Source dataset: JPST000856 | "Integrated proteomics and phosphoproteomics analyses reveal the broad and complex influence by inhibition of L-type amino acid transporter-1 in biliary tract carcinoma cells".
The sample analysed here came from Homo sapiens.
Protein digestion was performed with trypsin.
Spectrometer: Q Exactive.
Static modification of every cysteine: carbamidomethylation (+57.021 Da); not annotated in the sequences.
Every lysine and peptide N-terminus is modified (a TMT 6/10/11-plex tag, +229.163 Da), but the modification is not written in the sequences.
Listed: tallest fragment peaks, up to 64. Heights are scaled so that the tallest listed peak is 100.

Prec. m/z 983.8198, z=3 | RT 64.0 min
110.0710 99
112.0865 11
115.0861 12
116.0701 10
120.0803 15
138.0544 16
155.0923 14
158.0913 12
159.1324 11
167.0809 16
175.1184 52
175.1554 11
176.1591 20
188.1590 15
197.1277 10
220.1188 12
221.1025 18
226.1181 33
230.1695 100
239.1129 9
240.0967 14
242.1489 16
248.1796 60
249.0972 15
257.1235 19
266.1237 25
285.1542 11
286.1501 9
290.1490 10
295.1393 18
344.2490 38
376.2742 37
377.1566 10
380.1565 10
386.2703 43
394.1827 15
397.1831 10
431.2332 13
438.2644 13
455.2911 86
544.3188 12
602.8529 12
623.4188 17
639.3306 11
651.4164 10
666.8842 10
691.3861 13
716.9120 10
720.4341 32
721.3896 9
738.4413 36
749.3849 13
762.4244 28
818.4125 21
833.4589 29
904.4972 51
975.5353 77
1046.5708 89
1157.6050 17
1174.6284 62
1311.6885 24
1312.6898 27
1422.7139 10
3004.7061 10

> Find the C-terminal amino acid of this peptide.
Arginine, i.e. R.

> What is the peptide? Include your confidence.
RS[Phospho]PVS[Phospho]PQLQQQHQAAAAAFLQQR [very strong]

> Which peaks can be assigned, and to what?
230.1695 whole tag
110.0710 imm H
1046.5708 y10
455.2911 b2-H3PO4
975.5353 y9
1174.6284 y11
175.1184 y1
904.4972 y8
386.2703 b1
226.1181 int. PQ
833.4589 y7
762.4244 y6
1312.6898 y12 iso1
266.1237 int. QH
1311.6885 y12
818.4125 b5-H3PO4
257.1235 int. QQ
1157.6050 y11-NH3
242.1489 int. QL
120.0803 imm F
394.1827 int. QQH
691.3861 y5
431.2332 y3
749.3849 b4
158.0913 y1-NH3
544.3188 y4
285.1542 int. AAAA
112.0865 imm R-NH3
1422.7139 y13-NH3
651.4164 b4-H3PO4
197.1277 int. PV
290.1490 int. AAF
286.1501 y2-NH3
721.3896 a4

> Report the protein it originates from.
Cytoplasmic polyadenylation element-binding protein 2 (CPEB2, Q7Z5Q1), residues 88 to 110.

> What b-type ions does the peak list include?
b1 and b4.